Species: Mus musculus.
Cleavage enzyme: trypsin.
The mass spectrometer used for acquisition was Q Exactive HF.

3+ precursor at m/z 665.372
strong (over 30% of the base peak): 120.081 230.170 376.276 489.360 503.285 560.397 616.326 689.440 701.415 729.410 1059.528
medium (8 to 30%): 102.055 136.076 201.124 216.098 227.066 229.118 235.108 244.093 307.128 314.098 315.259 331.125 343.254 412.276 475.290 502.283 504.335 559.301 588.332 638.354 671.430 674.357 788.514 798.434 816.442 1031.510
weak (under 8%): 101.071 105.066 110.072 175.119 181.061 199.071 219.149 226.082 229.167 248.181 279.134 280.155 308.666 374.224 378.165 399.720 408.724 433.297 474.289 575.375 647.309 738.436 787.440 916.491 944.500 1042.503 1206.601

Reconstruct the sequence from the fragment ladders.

For precursor m/z 665.372 and charge 3+: neutral mass 1993.094 Da.

The y-ion series, read from the C-terminus, with a start of 19.018 (water plus a proton):
y1 376.276: +357.258 = K(+229.16)
y2 489.360: +113.084 = L/I
y3 560.397: +71.037 = A
y4 689.440: +129.043 = E
y5 788.514: +99.074 = V
MH+ minus the last y ion: 1205.59 = a gap of unknown composition

From a start of one proton (1.007), the b ions read from the N-terminal end:
b2 374.224: +373.217 = a gap (could be G + S, after taking off the terminal +229.16, in either order)
b3 502.283: +128.059 = Q
b4 559.301: +57.018 = G
b5 616.326: +57.025 = G
b6 729.410: +113.084 = L/I
b7 816.442: +87.032 = S
b8 944.500: +128.058 = Q
b9 1059.528: +115.028 = D
b10 1206.601: +147.073 = F

These singly charged ions give only part of the sequence: [373.217 Da]QGGLSQDFVEALK(+229.16). L = Leu or Ile.

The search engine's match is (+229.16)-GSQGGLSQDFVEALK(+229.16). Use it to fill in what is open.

373.217 Da is (+229.16)-GS, whose residues add up to 373.216.
Total: 1993.089 Da calculated, 1993.094 Da from the precursor.

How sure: near certain, 99%
Fragment annotation: {"immonium Q": 101.071, "immonium E": 102.055, "immonium F": 120.081, "LS internal": 201.124, "SQ internal": 216.098, "VE internal": 229.118, "intact tag": 230.170, "QD internal": 244.093, "SQD internal": 331.125, "b2": 374.224, "y1": 376.276, "a3": 474.289, "y2": 489.360, "b3": 502.283, "b4": 559.301, "y3": 560.397, "a5": 588.332, "b5": 616.326, "y4-H2O": 671.430, "y4": 689.440, "a6": 701.415, "b6": 729.410, "y5": 788.514, "b7-H2O": 798.434, "b7": 816.442, "b8": 944.500, "b9-NH3": 1042.503, "b9": 1059.528, "b10": 1206.601}